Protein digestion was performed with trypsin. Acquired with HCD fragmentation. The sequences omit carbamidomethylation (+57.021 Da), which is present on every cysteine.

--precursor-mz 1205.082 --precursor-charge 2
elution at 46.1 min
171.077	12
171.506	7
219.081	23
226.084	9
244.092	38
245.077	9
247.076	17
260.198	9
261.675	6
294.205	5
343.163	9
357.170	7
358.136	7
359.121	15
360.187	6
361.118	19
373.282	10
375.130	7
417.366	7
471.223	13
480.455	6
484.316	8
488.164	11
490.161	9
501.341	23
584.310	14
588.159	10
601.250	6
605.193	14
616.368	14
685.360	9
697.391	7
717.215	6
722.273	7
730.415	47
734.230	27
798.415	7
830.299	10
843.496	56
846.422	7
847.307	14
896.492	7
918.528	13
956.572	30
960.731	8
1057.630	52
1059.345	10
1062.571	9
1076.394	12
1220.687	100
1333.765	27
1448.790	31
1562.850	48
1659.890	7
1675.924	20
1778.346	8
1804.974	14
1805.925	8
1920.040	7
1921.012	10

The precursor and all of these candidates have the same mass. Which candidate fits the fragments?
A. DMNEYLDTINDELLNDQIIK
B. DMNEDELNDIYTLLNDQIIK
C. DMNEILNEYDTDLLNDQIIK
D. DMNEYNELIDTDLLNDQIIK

Chosen: B (DMNEDELNDIYTLLNDQIIK).

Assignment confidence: confident
What each peak is:
260.198	y2
373.282	y3
501.341	y4
616.368	y5
730.415	y6
843.496	y7
956.572	y8
1057.630	y9
1220.687	y10
1333.765	y11
1448.790	y12
1562.850	y13
1675.924	y14
1804.974	y15
247.076	b2
361.118	b3
490.161	b4
605.193	b5
734.230	b6
847.307	b7
1076.394	b9
484.316	y4-NH3
588.159	b5-NH3
717.215	b6-NH3
830.299	b7-NH3
1059.345	b9-NH3
219.081	a2
226.084	internal NE-H2O
244.092	internal NE
245.077	internal ED
343.163	internal LND
358.136	internal NDQ
359.121	internal NED
471.223	internal LNDQ
488.164	internal NEDE